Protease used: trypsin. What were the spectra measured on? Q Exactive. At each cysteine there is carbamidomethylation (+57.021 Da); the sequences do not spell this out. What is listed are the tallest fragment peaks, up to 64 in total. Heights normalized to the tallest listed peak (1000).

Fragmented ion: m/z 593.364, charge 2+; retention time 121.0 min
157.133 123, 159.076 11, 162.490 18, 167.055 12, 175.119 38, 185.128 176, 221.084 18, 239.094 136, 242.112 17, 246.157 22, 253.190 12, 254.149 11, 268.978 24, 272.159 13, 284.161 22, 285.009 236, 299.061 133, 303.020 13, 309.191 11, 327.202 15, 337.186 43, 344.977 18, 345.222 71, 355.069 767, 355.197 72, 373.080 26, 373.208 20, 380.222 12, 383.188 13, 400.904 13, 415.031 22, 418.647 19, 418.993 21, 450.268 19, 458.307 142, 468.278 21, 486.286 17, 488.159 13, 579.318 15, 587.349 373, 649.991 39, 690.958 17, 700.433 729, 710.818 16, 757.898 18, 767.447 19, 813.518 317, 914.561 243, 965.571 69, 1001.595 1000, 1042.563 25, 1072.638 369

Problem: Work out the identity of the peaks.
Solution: 175.119 y1, 246.157 y2, 345.222 y3, 458.307 y4, 587.349 y5, 700.433 y6, 813.518 y7, 914.561 y8, 1001.595 y9, 1072.638 y10, 185.128 b2, 272.159 b3, 373.208 b4, 486.286 b5, 254.149 b3-H2O, 355.197 b4-H2O, 468.278 b5-H2O, 157.133 a2, 159.076 int. AS

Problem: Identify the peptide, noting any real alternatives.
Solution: IASTLLELVAR (0.99)

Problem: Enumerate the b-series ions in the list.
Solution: b2, b3, b4 and b5.

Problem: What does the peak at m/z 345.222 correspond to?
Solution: m/z 345.222 is due to y3, that is, the last 3 residues (VAR), charge 1+.